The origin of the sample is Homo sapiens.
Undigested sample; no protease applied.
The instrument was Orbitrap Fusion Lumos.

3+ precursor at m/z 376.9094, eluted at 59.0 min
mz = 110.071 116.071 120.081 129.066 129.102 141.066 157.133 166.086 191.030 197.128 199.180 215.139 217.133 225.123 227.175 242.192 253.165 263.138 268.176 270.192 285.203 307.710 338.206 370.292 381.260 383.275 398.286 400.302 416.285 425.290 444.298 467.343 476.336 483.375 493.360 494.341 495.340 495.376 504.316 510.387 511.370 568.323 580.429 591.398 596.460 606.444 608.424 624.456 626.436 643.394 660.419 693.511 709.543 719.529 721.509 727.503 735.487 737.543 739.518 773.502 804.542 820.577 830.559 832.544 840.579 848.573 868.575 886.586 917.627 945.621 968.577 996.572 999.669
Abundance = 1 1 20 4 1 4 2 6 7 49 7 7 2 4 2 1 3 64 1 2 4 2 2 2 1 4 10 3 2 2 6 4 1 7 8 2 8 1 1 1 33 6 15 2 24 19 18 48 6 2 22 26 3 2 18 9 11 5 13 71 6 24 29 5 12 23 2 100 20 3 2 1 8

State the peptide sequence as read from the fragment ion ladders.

For the precursor at m/z 376.9094 in charge state 3+, the neutral mass is 1127.706 Da.

The y series goes from the C-terminus, and its starting value is water plus a proton (19.018):
y1 166.086: +147.068 = F
y2 263.138: +97.052 = P
y4 504.316: +241.178 = possibly K + L/I
y5 660.419: +156.103 = R
y6 773.502: +113.083 = L/I
y7 886.586: +113.084 = L/I
y8 999.669: +113.083 = L/I
MH+ exceeds the last y ion by 129.04, corresponding to E

These steps get as far as ELLLR[241.178 Da]PF, leaving the gaps open. L = Leu or Ile.

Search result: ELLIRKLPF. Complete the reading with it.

KL accounts for the 241.178 gap (calc. 241.179).
Whole peptide: calculated 1127.707 Da, measured 1127.706.

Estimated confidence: 99%
Fragment ions: 886.59 is y7, 773.50 is y6, 263.14 is y2, 511.37 is int. LIRK, 848.57 is b7-H2O, 660.42 is y5, 120.08 is immonium F, 735.49 is b6-H2O, 398.29 is int. IRK, 495.34 is int. RKLP, 999.67 is y8, 199.18 is int. LL-CO, 215.14 is a2, 166.09 is y1, 285.20 is int. RK, 383.28 is int. LIR, 225.12 is b2-H2O, 945.62 is b8-H2O, 643.39 is y5-NH3, 338.21 is b3-H2O, 227.18 is int. LL, 270.19 is int. IR, 504.32 is y4